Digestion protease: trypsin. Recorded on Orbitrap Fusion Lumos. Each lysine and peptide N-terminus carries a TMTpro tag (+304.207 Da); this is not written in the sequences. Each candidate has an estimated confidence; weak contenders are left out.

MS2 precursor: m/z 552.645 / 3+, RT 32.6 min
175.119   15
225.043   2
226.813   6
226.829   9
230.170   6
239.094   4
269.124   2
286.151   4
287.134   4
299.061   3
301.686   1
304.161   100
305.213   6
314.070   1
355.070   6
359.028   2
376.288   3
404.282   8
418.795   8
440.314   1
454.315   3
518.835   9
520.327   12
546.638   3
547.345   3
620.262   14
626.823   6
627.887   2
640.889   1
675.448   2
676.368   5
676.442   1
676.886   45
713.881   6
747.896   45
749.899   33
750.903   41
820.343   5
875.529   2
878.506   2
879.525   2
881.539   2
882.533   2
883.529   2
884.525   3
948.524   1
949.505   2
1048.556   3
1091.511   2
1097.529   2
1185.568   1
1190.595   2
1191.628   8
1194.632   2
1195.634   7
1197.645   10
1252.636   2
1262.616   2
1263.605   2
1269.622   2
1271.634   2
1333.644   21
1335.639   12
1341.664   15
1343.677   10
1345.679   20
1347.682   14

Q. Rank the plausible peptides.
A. VKAEGGSDER
Match confidence: 99%

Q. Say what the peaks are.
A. 175.119: y1, 286.151: y2-H2O, 287.134: y2-NH3, 304.161: y2, 305.213: whole tag, 376.288: a1, 404.282: b1, 418.795: b2²⁺, 454.315: b3²⁺, 518.835: b4²⁺, 546.638: precursor-H2O³⁺, 547.345: b5²⁺, 620.262: y6, 626.823: y9²⁺, 676.886: b8²⁺, 820.343: y8, 1252.636: y9

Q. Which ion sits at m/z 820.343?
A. m/z: 820.343 | Ion: y8 | Description: the last 8 residues (AEGGSDER), charge 1+

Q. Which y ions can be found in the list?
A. y1, y2, y6, y8 and y9.

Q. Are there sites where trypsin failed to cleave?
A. The enzyme failed to cut after K2, giving a count of 1.